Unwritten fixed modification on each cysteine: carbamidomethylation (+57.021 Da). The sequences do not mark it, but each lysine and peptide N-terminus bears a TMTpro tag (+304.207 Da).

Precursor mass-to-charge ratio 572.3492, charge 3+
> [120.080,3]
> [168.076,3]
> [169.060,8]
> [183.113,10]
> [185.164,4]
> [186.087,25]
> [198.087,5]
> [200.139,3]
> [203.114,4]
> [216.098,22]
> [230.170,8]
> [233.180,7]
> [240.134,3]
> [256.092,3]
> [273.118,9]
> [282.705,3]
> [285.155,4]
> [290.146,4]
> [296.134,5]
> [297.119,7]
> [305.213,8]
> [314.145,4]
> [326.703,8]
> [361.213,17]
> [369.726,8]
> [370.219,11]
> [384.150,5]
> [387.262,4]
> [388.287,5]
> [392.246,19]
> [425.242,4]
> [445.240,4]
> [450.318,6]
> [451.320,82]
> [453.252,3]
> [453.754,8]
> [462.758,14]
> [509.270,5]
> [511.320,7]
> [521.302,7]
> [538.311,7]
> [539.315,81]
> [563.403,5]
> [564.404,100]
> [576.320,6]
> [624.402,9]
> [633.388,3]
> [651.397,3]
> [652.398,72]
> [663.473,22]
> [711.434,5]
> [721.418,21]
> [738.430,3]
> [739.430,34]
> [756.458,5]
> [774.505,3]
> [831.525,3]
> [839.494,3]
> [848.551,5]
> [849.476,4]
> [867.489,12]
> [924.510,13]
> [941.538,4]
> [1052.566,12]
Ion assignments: 120.080: imm F; 186.087: internal QG; 198.087: internal SQ-H2O; 216.098: internal SQ; 273.118: internal SQG; 282.705: y2 2+; 285.155: internal GQV; 305.213: whole tag; 314.145: internal QGQ; 392.246: b1; 451.320: y1; 511.320: a2; 521.302: b2-H2O; 539.315: b2; 564.404: y2; 624.402: a3; 652.398: b3; 663.473: y3; 711.434: a4; 721.418: b4-H2O; 739.430: b4; 774.505: y4-NH3; 831.525: y5-NH3; 839.494: a5; 848.551: y5; 849.476: b5-H2O; 867.489: b5; 924.510: b6; 1052.566: b7
Assignment: SFLSQGQVLK, probability 0.99
Elemental formula: C66[13C]14H133N15[15N]4O21; Matched intensity: 74%; Bonds covered: 9 of 9; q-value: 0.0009; Protein's organism: Homo sapiens; Order not shown by the fragments: none

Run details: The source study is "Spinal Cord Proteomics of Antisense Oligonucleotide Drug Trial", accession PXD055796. The biological material was derived from Homo sapiens. Recorded for this sample: run type: fraction series; material: spinal cord tissue; extract: high-pH reversed-phase peptide fraction; fraction: 25. Digestion enzyme: trypsin. Instrument = Orbitrap Astral; fragmentation = HCD.